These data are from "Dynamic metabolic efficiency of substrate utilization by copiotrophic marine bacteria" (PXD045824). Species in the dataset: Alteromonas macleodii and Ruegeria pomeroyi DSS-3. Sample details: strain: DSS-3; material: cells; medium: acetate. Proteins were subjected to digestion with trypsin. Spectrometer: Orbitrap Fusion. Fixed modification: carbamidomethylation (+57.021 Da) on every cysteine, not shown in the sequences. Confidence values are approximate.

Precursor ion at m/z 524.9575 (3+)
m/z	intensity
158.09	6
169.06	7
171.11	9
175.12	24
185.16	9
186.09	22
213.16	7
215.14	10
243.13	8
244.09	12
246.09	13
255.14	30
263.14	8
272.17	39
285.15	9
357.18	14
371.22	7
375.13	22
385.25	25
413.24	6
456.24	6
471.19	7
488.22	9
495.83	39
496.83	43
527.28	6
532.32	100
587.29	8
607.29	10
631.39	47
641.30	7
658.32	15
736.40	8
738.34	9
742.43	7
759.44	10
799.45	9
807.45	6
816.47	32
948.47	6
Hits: {"MNELVAVGQVFLPR": "99%"}
Calculated mass: 1571.8494 Da | Matched intensity: 77% | Cleavages seen: 12 of 13 | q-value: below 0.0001 | From protein: Glutamate synthase [NADPH] large chain (gltB, Q5LLZ6) | Location: 101-114 | Neutral mass: 1571.851 Da | Residues whose order the peaks leave open: M1-N2
Assignments:
158.09,y1-NH3
171.11,VA internal
175.12,y1
185.16,LV-CO internal
186.09,GQ internal
213.16,LV internal
215.14,EL-CO internal
243.13,EL internal
244.09,NE internal
246.09,b2
255.14,y2-NH3
272.17,y2
285.15,VGQ internal
357.18,NEL internal
375.13,b3
385.25,y3
413.24,ELVA internal
456.24,NELV internal
471.19,b4-NH3
488.22,b4
532.32,y4
587.29,b5
631.39,y5
641.30,b6-NH3
658.32,b6
759.44,y6
799.45,y7-NH3
816.47,y7